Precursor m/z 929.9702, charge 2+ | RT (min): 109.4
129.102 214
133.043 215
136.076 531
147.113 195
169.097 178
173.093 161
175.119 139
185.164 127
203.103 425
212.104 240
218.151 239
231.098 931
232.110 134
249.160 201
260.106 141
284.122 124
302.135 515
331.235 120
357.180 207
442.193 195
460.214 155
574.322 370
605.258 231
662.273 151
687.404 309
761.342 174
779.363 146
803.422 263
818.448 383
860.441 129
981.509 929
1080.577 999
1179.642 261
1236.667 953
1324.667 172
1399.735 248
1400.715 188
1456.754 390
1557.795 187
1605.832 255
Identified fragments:
* 129.102 = y1-H2O
* 136.076 = immonium Y
* 147.113 = y1
* 173.093 = int(AT)
* 203.103 = a2
* 218.151 = y2
* 231.098 = b2
* 284.122 = b3-H2O
* 302.135 = b3
* 331.235 = y3
* 357.180 = int(LNE)
* 442.193 = b5-H2O
* 574.322 = y5
* 605.258 = b6-H2O
* 662.273 = b7-H2O
* 687.404 = y6
* 761.342 = b8-H2O
* 779.363 = b8
* 818.448 = y7
* 981.509 = y8
* 1080.577 = y9
* 1179.642 = y10
* 1236.667 = y11
* 1399.735 = y12
* 1456.754 = y13
* 1557.795 = y14
Top hit: TEATGYGVVYMLNEIAK (confident, 99%)
Modified residues: none; Chemical formula: C83H131N19O27S; Calculated monoisotopic mass: 1857.9183 Da; Explained intensity: 79%; Cleavages seen: 14 of 16; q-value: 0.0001; Precursor neutral mass: 1857.926 Da; Order taken from the database: T1-E2, N13-E14

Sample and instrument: Peptides were generated by digestion with trypsin.